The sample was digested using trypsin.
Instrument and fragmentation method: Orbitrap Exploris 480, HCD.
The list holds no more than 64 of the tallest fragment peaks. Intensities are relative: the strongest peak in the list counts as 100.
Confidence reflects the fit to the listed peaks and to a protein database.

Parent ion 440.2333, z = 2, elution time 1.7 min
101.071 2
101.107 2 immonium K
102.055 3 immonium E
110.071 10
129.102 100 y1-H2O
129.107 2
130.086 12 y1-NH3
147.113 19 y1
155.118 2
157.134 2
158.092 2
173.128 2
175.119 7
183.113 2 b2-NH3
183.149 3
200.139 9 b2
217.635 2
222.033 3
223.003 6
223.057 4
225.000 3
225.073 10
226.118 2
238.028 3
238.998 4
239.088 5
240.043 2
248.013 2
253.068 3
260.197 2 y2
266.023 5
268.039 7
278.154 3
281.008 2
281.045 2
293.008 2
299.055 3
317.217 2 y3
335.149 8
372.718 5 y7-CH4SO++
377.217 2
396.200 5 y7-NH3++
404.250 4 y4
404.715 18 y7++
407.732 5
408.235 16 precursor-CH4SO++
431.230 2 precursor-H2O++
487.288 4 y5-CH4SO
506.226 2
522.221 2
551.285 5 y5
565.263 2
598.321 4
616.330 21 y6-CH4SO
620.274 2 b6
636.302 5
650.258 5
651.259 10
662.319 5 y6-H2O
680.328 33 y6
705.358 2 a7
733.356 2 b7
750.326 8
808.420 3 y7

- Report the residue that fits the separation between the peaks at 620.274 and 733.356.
  Spacing 113.082 -> leucine or isoleucine (L/I), residue mass 113.084.

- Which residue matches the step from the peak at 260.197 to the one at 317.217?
  The spacing of 57.020 matches glycine (G), whose residue mass is 57.021.

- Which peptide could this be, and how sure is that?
  AKEM[+15.9949]SGLK
Match confidence: very strong
Other contenders: n/a